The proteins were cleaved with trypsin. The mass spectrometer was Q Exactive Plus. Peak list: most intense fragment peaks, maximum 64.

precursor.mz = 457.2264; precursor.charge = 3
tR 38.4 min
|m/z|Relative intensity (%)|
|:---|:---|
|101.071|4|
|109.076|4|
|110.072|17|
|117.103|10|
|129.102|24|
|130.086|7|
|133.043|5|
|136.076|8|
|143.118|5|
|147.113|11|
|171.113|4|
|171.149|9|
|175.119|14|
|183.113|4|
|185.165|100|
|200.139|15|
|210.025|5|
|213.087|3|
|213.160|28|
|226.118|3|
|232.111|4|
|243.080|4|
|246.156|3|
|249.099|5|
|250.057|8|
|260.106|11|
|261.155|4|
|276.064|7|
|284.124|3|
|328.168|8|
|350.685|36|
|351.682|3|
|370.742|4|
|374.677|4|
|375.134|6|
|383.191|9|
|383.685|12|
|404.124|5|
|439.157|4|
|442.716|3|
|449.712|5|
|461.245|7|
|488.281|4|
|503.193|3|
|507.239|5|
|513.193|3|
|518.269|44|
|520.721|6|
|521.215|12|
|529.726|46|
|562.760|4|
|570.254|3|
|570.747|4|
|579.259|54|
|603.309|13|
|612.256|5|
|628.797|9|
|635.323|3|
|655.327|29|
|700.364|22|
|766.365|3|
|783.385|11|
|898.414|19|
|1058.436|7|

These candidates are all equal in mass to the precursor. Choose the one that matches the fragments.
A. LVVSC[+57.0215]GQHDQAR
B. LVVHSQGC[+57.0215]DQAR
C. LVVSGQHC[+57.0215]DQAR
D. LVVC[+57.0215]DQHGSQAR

D, which is LVVC[+57.0215]DQHGSQAR.

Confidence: 99%
Peaks accounted for: 175.12: y1, 246.16: y2, 461.25: y4, 518.27: y5, 655.33: y6, 328.17: y6++, 783.39: y7, 898.41: y8, 449.71: y8++, 1058.44: y9, 529.73: y9++, 579.26: y10++, 628.80: y11++, 213.16: b2, 562.76: b10++, 766.37: y7-NH3, 383.19: y7-H2O++, 383.69: y7-NH3++, 520.72: y9-H2O++, 521.22: y9-NH3++, 570.25: y10-H2O++, 570.75: y10-NH3++, 185.17: a2, 232.11: VC[+57.0215]-CO internal, 260.11: VC[+57.0215] internal, 276.06: C[+57.0215]D internal, 375.13: VC[+57.0215]D internal, 404.12: C[+57.0215]DQ internal, 503.19: VC[+57.0215]DQ internal, 101.07: imm(Q), 110.07: imm(H), 133.04: imm(C(cam))